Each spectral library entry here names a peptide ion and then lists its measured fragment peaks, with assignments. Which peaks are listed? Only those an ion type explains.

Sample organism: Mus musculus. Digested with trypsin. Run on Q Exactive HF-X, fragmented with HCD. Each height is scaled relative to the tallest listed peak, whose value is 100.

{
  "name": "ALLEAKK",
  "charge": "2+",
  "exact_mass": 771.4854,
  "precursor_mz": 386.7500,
  "m_z": [84.045, 84.081, 86.097, 129.102, 157.134, 185.128, 200.138, 243.133, 294.689, 346.244, 457.273, 475.288, 570.364, 588.371, 701.456],
  "abundance": [13.5, 27.8, 100.0, 57.6, 77.6, 29.5, 17.0, 5.9, 6.2, 11.0, 5.1, 14.9, 2.6, 33.0, 2.8],
  "annotation": ["immonium E-18", "immonium K-17", "immonium L/I", "y1-18", "a2", "b2", "AK internal", "LE internal", "y5^2", "y3", "y4-18", "y4", "y5-18", "y5", "y6"]
}
How sure: 0.95

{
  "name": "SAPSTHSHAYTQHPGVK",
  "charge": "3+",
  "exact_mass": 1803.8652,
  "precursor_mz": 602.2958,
  "m_z": [129.102, 131.082, 147.113, 159.077, 185.093, 239.114, 266.125, 343.159, 400.255, 423.201, 549.606, 647.285, 681.336, 731.862, 766.414, 775.379, 823.905, 929.486, 1000.521, 1137.583, 1224.611],
  "abundance": [26.4, 100.0, 21.6, 38.1, 11.5, 12.9, 22.4, 9.5, 78.5, 9.0, 59.2, 8.3, 11.2, 14.9, 23.6, 39.7, 63.1, 21.3, 18.0, 9.8, 8.8],
  "annotation": ["y1-18", "a2", "y1", "b2", "PS internal", "TH internal", "QH internal", "b4", "y4", "PSTH internal", "y15^3", "PSTHSH internal", "y12^2", "y13^2", "y7", "y14^2", "y15^2", "y8", "y9", "y10", "y11"]
}
How sure: 0.99

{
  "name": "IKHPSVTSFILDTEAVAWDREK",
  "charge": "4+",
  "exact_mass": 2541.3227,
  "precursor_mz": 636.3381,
  "m_z": [185.092, 189.087, 201.123, 229.118, 233.165, 261.159, 302.135, 328.112, 346.124, 361.233, 379.246, 417.160, 432.258, 487.752, 499.277, 547.281, 552.276, 555.817, 602.801, 660.314, 716.857, 733.362, 773.397, 804.398, 832.466, 850.477, 903.467, 974.505, 997.545, 1103.547, 1110.629, 1204.602, 1319.618, 1432.713],
  "abundance": [9.9, 8.2, 12.7, 13.1, 35.2, 21.9, 12.0, 9.1, 9.8, 9.8, 12.0, 19.3, 21.3, 8.4, 18.1, 21.7, 7.3, 6.8, 31.2, 50.4, 93.8, 53.8, 33.5, 100.0, 16.8, 17.6, 42.4, 40.9, 37.4, 13.8, 14.5, 15.8, 24.0, 9.3],
  "annotation": ["PS internal", "TS internal", "VT internal", "LD internal", "FI-28 internal", "FI internal", "TEA internal", "DTE-18 internal", "DTE internal", "b3-18", "b3", "DTEA internal", "y3", "y8^2", "b9^2", "y4", "y9^2", "b10^2", "y10^2", "y11^2", "y12^2", "y5", "y13^2", "y6", "b8-18", "b8", "y7", "y8", "b9", "y9", "b10", "y10", "y11", "y12"]
}
How sure: 0.99